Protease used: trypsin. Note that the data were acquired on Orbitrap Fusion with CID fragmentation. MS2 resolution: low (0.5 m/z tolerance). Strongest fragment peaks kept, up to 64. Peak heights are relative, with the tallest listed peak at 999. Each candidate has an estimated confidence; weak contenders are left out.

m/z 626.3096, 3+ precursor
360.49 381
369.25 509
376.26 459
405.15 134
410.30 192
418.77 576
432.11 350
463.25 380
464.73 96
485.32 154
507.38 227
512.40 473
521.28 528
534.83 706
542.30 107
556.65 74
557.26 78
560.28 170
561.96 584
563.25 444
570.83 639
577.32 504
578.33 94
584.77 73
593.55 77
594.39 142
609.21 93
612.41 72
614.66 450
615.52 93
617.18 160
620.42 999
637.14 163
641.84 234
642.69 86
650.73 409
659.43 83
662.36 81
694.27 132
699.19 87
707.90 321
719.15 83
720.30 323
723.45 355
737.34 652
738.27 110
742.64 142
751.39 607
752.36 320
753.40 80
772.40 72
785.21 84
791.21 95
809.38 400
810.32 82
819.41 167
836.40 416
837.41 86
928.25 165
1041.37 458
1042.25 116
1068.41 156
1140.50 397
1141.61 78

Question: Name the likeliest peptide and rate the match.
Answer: FNAHGDANTIVC(cam)NSK(tmt) (confident, 99%)

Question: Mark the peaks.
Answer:
376.26,y1
463.25,y2
577.32,y3
737.34,y4
369.25,y4++
836.40,y5
418.77,y5++
928.25,b9
464.73,b9++
1041.37,b10
521.28,b10++
1140.50,b11
570.83,b11++
650.73,b12++
707.90,b13++
751.39,b14++
560.28,y3-NH3
819.41,y5-NH3
405.15,b8-H2O++
641.84,b12-H2O++
620.42,prec-H2O+++
578.33,y3 isotope
738.27,y4 isotope
837.41,y5 isotope
1042.25,b10 isotope
1141.61,b11 isotope

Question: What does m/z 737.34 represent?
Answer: The ion observed at m/z 737.34 is y4. It represents the last 4 residues (CNSK), charge 1+.

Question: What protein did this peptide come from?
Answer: Galectin-1 (LGALS1, P09382), residues 50 to 64.

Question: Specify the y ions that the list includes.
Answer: y1, y2, y3, y4 and y5.

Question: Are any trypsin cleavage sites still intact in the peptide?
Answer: It has none.